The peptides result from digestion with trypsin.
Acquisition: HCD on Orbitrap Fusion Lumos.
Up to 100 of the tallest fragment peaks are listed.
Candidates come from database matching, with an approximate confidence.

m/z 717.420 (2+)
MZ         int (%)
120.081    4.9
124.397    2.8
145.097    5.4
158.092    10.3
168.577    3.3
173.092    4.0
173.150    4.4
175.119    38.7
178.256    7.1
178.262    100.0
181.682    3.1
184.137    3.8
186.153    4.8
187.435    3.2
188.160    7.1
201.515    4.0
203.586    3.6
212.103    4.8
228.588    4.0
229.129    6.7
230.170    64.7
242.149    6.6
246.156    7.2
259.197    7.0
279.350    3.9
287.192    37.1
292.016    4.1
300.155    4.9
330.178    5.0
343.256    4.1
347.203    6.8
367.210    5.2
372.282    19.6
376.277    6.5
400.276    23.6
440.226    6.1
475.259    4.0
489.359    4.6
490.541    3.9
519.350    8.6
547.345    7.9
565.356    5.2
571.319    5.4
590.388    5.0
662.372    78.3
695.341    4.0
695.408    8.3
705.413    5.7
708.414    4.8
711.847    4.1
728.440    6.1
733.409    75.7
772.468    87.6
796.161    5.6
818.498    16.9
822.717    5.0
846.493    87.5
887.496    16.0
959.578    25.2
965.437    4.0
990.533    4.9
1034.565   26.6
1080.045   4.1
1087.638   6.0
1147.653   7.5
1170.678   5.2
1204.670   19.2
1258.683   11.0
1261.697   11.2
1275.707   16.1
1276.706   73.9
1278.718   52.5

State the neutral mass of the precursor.
Using (m/z − 1.00728) × 2, the mass is 1432.825 Da.

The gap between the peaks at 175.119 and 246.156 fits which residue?
Taking the difference yields 71.037, in agreement with alanine (A), residue mass 71.037.

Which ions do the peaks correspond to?
ion	m/z
y7	772.468
b6	846.493
b4	662.372
b5	733.409
whole tag	230.170
y1	175.119
b1	287.192
y9	1034.565
b7	959.578
b2	400.276
a2	372.282
a6	818.498
y8	887.496
y1-NH3	158.092
a3	519.350
b3	547.345
y10	1147.653
y2	246.156
a1	259.197
y3	347.203
y2-NH3	229.129
LQ internal	242.149
b8	1087.638
a5	705.413
TA-CO internal	145.097
y5-NH3	571.319
b9-H2O	1170.678
y3-NH3	330.178
imm F	120.081
DAL internal	300.155
p-H2O++	708.414
y4	475.259
TA internal	173.092

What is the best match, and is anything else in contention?
[TMT6plex]-GIFDALLQTAR - confident

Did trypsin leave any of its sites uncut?
Missed cleavages: none.